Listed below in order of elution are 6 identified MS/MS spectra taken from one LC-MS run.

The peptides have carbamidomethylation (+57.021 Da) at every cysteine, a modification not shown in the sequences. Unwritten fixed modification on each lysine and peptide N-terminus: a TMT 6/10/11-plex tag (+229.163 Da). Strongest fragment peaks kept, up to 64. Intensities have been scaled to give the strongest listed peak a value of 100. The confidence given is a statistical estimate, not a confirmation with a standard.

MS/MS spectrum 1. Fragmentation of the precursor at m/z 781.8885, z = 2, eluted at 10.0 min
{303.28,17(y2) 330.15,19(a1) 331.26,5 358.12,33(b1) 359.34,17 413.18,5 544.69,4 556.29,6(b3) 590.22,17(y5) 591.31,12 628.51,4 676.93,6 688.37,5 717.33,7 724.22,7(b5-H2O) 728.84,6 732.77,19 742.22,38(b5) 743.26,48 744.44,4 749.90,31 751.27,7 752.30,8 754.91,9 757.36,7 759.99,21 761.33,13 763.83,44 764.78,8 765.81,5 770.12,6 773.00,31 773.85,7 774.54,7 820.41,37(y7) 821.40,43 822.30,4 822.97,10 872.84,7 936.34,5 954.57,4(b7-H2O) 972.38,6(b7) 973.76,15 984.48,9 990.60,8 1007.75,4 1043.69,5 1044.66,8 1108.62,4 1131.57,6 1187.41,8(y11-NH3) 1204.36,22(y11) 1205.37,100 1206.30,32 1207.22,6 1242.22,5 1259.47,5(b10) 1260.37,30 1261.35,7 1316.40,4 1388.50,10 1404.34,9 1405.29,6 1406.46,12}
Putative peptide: QPTADTEASEQR with an M+1 precursor (confident)
Chemical formula: C60[13C]4H105N18[15N]O26
Share of listed intensity explained: 24%
Cleavages seen: 5 of 11
Measured neutral mass: 1561.762 Da (M+1 peak)

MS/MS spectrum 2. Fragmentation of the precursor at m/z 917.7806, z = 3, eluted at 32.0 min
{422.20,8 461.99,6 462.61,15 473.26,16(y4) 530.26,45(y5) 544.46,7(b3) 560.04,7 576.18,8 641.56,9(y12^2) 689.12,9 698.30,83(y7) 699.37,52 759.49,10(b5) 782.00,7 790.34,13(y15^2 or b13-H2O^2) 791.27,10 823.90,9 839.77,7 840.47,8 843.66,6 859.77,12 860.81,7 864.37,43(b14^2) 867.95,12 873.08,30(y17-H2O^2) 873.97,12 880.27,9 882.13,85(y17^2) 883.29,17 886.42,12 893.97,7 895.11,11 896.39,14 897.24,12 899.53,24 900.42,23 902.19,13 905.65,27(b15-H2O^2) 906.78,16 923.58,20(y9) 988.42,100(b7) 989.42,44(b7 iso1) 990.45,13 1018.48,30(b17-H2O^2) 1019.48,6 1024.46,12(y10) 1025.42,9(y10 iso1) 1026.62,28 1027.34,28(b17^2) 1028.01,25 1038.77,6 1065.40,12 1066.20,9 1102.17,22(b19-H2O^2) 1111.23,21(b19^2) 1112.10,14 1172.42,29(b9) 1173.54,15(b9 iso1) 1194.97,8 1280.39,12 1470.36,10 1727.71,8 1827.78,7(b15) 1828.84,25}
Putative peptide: QADSQTQPSPAEQETPQPAGPSNR with an M+1 precursor (probable)
Chemical formula: C110[13C]4H181N34[15N]O44
Share of listed intensity explained: 57%
Cleavages seen: 10 of 23
Measured neutral mass: 2750.320 Da (M+1 peak)

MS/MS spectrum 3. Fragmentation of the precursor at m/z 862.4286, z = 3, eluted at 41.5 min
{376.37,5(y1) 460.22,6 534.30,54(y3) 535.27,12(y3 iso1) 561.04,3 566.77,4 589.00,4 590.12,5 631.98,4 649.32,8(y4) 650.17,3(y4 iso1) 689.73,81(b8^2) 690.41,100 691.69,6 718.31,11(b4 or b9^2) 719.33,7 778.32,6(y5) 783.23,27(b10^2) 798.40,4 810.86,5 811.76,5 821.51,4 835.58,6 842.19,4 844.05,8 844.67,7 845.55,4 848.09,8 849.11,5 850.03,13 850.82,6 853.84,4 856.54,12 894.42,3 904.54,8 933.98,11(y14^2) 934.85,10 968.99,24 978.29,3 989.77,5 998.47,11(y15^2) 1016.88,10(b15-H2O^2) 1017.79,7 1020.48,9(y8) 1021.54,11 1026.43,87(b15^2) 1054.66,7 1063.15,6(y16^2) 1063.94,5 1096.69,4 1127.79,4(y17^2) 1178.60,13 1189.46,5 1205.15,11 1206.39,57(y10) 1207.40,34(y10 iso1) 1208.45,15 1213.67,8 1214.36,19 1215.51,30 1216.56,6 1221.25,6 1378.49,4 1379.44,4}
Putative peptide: TEEEGKMDGEGNAEDGTK with an M+1 precursor (confident)
Chemical formula: C97[13C]12H177N24[15N]3O42S
Share of listed intensity explained: 50%
Cleavages seen: 10 of 17
Measured neutral mass: 2584.264 Da (M+1 peak)

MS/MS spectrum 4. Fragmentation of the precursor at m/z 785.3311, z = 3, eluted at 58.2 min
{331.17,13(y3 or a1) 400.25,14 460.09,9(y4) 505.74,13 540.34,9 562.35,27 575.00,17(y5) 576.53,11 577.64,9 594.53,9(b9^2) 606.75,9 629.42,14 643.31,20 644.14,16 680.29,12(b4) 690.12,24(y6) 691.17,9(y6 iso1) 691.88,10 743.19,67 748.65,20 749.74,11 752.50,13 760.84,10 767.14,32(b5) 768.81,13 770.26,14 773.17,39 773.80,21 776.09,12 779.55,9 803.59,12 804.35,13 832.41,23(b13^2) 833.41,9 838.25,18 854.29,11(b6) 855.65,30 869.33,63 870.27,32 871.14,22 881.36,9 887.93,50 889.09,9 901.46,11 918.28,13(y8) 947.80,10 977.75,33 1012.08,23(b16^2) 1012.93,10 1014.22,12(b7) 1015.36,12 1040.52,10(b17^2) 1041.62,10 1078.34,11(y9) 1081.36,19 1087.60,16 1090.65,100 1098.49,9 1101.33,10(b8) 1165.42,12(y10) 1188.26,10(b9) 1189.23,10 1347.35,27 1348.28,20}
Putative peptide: ESSFSSCSSSCDLDDEGVR with an M+1 precursor (confident)
Chemical formula: C89[13C]4H146N25[15N]O41S2
Share of listed intensity explained: 22%
Cleavages seen: 13 of 18
Measured neutral mass: 2352.971 Da (M+1 peak)

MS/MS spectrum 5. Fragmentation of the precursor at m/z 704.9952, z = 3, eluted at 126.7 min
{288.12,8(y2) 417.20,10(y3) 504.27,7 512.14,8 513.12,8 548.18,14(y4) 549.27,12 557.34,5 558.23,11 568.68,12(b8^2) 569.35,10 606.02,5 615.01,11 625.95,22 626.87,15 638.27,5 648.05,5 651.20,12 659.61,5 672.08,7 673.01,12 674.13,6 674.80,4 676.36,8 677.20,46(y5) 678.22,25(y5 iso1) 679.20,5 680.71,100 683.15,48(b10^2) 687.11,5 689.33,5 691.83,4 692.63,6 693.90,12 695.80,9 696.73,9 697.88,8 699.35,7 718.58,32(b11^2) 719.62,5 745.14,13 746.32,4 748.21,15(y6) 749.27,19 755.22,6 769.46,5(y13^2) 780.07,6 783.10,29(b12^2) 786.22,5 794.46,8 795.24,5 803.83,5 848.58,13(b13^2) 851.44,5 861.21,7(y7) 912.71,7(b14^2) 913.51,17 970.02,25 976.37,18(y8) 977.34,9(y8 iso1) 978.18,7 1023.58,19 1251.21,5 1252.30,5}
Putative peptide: DTEGM[Oxidation]DEIDLAEMELR with an M+1 precursor (confident)
Chemical formula: C83[13C]4H143N20[15N]O35S2
Share of listed intensity explained: 37%
Cleavages seen: 8 of 15
Measured neutral mass: 2111.964 Da (M+1 peak)

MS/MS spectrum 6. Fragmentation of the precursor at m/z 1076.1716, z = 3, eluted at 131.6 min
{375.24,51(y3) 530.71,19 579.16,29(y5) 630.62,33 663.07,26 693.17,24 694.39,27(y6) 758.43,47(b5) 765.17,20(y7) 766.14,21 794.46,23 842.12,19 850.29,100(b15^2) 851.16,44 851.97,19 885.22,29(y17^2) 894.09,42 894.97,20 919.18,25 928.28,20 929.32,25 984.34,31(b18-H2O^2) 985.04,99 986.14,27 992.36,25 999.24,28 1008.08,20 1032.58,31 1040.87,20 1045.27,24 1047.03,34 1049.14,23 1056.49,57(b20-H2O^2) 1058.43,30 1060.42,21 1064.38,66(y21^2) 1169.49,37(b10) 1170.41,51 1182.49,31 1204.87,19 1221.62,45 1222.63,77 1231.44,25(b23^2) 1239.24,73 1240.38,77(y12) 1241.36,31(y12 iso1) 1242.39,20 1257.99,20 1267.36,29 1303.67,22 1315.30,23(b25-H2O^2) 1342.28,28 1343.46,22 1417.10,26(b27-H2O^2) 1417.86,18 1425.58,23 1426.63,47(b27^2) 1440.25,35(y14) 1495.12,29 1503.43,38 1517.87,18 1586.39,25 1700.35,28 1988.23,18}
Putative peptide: ESLAQGPDAATADELSSLGSDSEAN[Deamidated]GFAER with an M+1 precursor (probable)
Chemical formula: C130[13C]4H210N35[15N]O56
Share of listed intensity explained: 36%
Cleavages seen: 11 of 29
Measured neutral mass: 3225.493 Da (M+1 peak)

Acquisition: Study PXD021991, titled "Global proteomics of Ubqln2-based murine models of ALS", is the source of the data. The study's record names Homo sapiens and Mus musculus. Recorded for this sample: material: hippocampus; tmt channels: Ubqln2 knockout and wild type littermates mixed; method: TMT10-plex SPS-MS3, Orbitrap Fusion; fraction: 4. Protease: trypsin. Fragmentation type: CID. Fragments were measured at unit resolution, so match them within 0.5 m/z.